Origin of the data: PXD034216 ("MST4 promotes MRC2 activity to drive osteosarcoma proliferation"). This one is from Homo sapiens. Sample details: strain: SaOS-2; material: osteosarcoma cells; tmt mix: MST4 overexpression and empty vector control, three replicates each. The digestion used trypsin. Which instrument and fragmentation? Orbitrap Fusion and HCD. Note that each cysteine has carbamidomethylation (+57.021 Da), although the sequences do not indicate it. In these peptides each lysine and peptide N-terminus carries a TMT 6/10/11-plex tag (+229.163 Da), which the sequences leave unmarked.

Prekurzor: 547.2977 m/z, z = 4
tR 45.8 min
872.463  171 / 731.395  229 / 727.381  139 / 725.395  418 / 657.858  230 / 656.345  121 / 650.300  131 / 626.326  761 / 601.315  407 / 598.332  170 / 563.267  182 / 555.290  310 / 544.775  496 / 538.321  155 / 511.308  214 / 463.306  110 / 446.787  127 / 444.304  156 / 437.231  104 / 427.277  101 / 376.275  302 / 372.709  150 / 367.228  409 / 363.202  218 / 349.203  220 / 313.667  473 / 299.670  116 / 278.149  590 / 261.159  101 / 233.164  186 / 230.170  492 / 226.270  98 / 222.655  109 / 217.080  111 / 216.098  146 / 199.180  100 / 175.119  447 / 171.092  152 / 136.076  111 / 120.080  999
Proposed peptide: HMGAVFLLSQEAGGDLRR
Estimated probability: 0.99
Runners-up: none close
Chemical formula: C92[13C]4H157N28[15N]O27S; Monoisotopic mass: 2185.1629 Da; Share of listed intensity explained: 79%; Backbone bonds with an ion: 11 of 17; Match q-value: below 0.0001; Protein match: Integrin alpha-3 (ITGA3, P26006); Position in protein: 277-294; Organism: Homo sapiens
Peak identities: {"175.119": "y1", "444.304": "y3", "222.655": "y3²⁺", "372.709": "y7²⁺", "437.231": "y8²⁺", "544.775": "y10²⁺", "601.315": "y11²⁺", "657.858": "y12²⁺", "731.395": "y13²⁺", "367.228": "b1", "555.290": "b3", "278.149": "b3²⁺", "626.326": "b4", "313.667": "b4²⁺", "725.395": "b5", "363.202": "b5²⁺", "872.463": "b6", "427.277": "y3-NH3", "656.345": "y6-NH3", "727.381": "y7-NH3", "598.332": "a4", "216.098": "int. SQ", "233.164": "int. FL-CO", "261.159": "int. FL", "120.080": "Imm-F", "230.170": "tag ion"}